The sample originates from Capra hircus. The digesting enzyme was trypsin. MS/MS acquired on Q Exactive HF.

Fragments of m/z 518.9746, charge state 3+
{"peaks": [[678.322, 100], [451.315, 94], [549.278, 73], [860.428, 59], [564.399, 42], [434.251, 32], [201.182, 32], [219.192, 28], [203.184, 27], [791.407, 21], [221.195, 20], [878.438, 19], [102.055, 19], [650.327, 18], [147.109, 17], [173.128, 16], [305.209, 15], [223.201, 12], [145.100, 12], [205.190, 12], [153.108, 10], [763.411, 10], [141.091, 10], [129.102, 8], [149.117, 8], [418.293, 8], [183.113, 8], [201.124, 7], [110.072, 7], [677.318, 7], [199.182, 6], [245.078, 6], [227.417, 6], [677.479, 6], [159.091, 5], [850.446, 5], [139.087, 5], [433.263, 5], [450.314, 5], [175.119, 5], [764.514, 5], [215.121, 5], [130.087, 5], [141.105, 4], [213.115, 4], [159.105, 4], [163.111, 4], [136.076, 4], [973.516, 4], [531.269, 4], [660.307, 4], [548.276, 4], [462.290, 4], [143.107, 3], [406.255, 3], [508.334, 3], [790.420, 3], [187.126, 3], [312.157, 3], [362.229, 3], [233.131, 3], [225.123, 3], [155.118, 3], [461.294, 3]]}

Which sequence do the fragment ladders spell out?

The uncharged mass of the precursor at m/z 518.9746 (3+) is 1553.902 Da.

Beginning at water plus a proton (19.018), read the y ions from the C-terminus:
y1 451.315: +432.297 = K(+304.21)
y2 564.399: +113.084 = L/I
y3 677.479: +113.080 = L/I
y4 764.514: +87.035 = S
From the last y ion to the whole peptide (MH+): 790.40 = an unread stretch

Reading the b ions from the N-terminus, with a proton (1.007) as the start:
b1 434.251: +433.244 = E with the terminal +304.21
b2 549.278: +115.027 = D
b3 678.322: +129.044 = E
b4 791.407: +113.085 = L/I
b5 878.438: +87.031 = S
From the last b ion to the whole peptide (MH+ - H2O): 658.46 = an unread stretch

For the matched peptide, [iTRAQ8plex]-EDELSLIK[iTRAQ8plex], the calculated mass is 1553.913 Da. The masses do not tell L from I, so that choice is not read from the ladders.

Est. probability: 99%
Fragment assignments: y1 (451.315), y2 (564.399), y3 (677.479), y4 (764.514), b1 (434.251), b2 (549.278), b3 (678.322), b4 (791.407), b5 (878.438), b2-H2O (531.269), b3-H2O (660.307), b5-H2O (860.428), b6-H2O (973.516), a1 (406.255), a3 (650.327), a4 (763.411), a5 (850.446), internal-LS-CO (173.128), internal-LS-H2O (183.113), internal-LS (201.124), internal-DE (245.078), imm(E) (102.055), cleaved tag (305.209)